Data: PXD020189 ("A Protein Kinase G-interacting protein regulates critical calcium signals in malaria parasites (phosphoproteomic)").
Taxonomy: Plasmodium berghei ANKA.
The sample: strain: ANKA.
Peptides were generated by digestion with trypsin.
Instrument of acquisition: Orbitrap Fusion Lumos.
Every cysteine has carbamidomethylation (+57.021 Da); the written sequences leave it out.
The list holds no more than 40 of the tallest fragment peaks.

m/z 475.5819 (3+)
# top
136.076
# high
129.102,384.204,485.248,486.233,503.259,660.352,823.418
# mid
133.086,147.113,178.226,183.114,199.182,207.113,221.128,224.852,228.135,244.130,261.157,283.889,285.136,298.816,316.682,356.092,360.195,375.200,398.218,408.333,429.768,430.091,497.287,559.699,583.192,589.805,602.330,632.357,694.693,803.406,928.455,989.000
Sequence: VFHIYYVQNNK (confidence 99%)
Modified residues: none
Calculated monoisotopic mass: 1423.7248 Da
Cleavages seen: 9 of 10
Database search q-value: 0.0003
Source protein: DNA helicase (PBANKA_0803100, A0A509AJ17)
Protein's organism: Plasmodium berghei
Interpreted peaks: 129.102 is y1-H2O, 136.076 is Y immonium, 147.113 is y1, 228.135 is internal VQ, 244.130 is y2-NH3, 261.157 is y2, 285.136 is internal FH, 375.200 is y3, 384.204 is b3, 398.218 is internal FHI, 485.248 is y4-H2O, 486.233 is y4-NH3, 497.287 is b4, 503.259 is y4, 589.805 is y9++, 602.330 is y5, 632.357 is a5, 660.352 is b5, 823.418 is b6, 928.455 is y7